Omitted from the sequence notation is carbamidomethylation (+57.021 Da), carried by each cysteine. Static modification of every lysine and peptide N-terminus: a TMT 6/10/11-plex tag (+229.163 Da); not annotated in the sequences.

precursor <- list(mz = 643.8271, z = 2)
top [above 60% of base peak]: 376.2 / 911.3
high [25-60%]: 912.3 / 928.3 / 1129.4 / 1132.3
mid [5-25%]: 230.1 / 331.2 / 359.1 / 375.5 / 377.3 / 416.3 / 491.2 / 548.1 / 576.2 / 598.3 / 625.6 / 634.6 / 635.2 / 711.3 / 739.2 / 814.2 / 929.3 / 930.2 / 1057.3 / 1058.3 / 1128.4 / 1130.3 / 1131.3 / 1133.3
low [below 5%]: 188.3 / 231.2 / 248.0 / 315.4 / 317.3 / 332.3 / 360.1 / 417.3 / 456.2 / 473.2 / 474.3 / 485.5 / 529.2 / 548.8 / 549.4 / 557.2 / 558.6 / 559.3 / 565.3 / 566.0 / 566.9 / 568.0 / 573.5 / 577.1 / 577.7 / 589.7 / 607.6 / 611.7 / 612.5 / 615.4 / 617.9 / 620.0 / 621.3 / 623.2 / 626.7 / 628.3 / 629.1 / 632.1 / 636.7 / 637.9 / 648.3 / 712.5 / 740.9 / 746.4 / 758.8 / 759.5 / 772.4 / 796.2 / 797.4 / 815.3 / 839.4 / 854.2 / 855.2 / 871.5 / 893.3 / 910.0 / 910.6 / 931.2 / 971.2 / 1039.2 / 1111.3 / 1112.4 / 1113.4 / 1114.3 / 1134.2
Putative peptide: EGCYGDK
Match probability: 99%
PTMs: only the fixed ones; Formula: C49[13C]8H89N11[15N]2O18S; Mass error: +1.4 ppm; Matched intensity: 55%; Cleavages seen: 6 of 6; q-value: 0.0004; Order taken from the database: none
Ion assignments: 911.3 -> b6, 376.2 -> y1, 912.3 -> b6 iso1, 928.3 -> y6, 359.1 -> b1, 929.3 -> y6 iso1, 711.3 -> y4, 548.1 -> a3 or y3, 634.6 -> precursor-H2O++, 576.2 -> b3, 739.2 -> b4, 377.3 -> y1 iso1, 331.2 -> a1, 416.3 -> b2, 491.2 -> y2, 871.5 -> y5, 473.2 -> y2-H2O, 712.5 -> y4 iso1, 796.2 -> b5, 360.1 -> b1 iso1, 577.1 -> b3 iso1, 417.3 -> b2 iso1, 474.3 -> y2-H2O iso1

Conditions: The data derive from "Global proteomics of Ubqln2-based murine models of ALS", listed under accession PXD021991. The study covers Homo sapiens and Mus musculus. Experimental condition: material: hippocampus; tmt channels: Ubqln2 knockout and wild type littermates mixed; method: TMT10-plex SPS-MS3, Orbitrap Fusion; fraction: 9. Cleavage enzyme: trypsin. Fragmentation method: CID. Fragment m/z values are accurate only to about 0.5.